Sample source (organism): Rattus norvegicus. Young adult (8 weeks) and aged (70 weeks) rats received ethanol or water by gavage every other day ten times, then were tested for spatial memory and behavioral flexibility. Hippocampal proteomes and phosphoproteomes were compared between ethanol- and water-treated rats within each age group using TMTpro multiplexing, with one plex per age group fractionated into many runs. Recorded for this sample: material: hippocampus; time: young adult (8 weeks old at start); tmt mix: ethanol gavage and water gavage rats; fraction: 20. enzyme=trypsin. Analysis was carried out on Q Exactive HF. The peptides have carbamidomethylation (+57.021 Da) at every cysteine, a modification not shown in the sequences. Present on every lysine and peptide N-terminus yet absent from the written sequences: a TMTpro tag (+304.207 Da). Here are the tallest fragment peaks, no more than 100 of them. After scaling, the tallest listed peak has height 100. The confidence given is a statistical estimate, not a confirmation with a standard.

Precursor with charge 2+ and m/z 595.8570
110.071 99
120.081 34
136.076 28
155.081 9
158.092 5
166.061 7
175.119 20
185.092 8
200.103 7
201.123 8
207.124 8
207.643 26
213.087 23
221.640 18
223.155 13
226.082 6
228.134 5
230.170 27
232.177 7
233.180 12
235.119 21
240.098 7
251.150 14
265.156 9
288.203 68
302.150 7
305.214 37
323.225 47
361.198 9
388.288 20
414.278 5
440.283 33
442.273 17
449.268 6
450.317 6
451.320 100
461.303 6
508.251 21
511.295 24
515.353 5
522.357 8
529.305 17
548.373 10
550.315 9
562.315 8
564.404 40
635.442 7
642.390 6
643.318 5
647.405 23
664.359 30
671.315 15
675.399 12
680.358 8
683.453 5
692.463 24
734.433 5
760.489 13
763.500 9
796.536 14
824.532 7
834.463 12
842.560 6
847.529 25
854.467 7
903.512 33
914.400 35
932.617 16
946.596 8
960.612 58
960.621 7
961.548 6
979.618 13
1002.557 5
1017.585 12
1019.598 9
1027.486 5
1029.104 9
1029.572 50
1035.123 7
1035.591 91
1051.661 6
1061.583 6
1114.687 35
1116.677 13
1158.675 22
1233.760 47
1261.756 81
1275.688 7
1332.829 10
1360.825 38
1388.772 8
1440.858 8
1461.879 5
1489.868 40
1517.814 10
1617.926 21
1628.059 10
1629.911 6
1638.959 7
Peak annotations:
y(1)	175.119
y(2)	288.203
b(2)	562.315
b(3)	675.399
b(5)	903.512
y(1)-NH3	158.092
a(3)	647.405
cleaved tag	305.214
Proposed sequence: QELIDIR (65%) or QELIDLR (5%) or QELLDIR (5%)
Neutral mass: 1189.699 Da